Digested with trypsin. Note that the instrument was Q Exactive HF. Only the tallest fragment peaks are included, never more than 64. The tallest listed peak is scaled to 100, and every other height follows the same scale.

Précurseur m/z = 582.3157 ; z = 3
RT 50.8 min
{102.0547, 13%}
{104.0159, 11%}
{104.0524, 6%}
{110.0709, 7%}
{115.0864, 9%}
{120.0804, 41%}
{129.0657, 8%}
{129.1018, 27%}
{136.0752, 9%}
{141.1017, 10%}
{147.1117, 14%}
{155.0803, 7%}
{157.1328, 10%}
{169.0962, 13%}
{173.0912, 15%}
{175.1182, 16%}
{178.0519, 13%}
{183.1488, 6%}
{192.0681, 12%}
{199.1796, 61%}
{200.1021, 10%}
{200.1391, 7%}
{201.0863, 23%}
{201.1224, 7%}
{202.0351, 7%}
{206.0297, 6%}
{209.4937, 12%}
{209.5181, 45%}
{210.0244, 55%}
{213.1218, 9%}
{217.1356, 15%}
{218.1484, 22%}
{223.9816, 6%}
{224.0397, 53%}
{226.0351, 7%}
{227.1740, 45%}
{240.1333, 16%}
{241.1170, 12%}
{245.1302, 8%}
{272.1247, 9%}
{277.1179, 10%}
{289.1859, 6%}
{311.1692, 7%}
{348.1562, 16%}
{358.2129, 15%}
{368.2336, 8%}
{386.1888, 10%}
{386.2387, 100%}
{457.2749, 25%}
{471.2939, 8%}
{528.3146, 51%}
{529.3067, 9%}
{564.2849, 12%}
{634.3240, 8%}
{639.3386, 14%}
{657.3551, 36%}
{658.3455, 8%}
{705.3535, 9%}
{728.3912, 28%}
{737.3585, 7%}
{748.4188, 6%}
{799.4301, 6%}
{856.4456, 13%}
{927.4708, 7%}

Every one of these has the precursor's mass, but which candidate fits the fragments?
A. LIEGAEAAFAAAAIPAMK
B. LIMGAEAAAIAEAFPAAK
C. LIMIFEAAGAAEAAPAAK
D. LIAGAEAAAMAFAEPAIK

Option C: LIMIFEAAGAAEAAPAAK. The matched b and y ions number 2 for A, 6 for B, 14 for C and 2 for D.

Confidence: confident, 99%
Ions assigned: {"147.11": "y1", "218.15": "y2", "289.19": "y3", "386.24": "y4", "457.27": "y5", "528.31": "y6", "657.36": "y7", "728.39": "y8", "799.43": "y9", "856.45": "y10", "564.28": "y13^2+", "227.17": "b2", "358.21": "b3", "471.29": "b4", "129.10": "y1-H2O", "200.14": "y2-H2O", "201.12": "y2-NH3", "639.34": "y7-H2O", "199.18": "a2", "129.07": "int(AG)", "141.10": "int(AP-CO)", "169.10": "int(AP)", "173.09": "int(EA-CO)", "200.10": "int(AAG)", "201.09": "int(EA)", "217.14": "int(IM-CO)", "240.13": "int(AAP)", "245.13": "int(IM)", "272.12": "int(EAA)", "277.12": "int(FE)", "311.17": "int(AAPA)", "348.16": "int(FEA)", "102.05": "immonium E", "104.05": "immonium M", "120.08": "immonium F"}